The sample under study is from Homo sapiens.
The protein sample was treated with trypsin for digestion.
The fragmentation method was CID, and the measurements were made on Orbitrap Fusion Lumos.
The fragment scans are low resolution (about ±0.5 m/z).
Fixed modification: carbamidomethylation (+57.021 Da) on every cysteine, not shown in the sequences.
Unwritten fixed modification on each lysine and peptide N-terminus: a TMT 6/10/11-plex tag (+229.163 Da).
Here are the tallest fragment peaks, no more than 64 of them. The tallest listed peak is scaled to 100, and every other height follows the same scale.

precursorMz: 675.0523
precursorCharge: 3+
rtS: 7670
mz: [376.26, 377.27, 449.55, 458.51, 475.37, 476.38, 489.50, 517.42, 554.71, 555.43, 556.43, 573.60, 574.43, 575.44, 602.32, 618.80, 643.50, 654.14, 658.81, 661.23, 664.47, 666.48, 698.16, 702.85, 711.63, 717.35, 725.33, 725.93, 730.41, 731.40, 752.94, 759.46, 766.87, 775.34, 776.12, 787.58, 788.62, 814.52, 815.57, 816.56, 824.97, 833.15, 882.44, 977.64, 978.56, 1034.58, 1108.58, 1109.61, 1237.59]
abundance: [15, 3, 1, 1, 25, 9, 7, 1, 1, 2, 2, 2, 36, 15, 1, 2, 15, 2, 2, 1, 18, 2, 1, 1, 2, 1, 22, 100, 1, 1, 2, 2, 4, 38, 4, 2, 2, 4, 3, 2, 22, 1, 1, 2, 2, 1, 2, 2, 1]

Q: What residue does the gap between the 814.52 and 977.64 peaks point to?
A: The distance between the peaks is 163.12, which fits the residue mass of tyrosine (Y), 163.06.

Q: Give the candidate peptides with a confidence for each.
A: {"TNQLQYMQNVVVK": "99%"}

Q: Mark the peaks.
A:
- y1, 376.26
- y1 isotope, 377.27
- y2, 475.37
- y2 isotope, 476.38
- b6²⁺, 489.50
- y3, 574.43
- y3 isotope, 575.44
- b8²⁺, 618.80
- b10²⁺, 725.33
- b11²⁺, 775.34
- y5, 787.58
- b5, 814.52
- b6, 977.64
- b7, 1108.58

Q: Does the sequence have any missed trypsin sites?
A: No missed sites.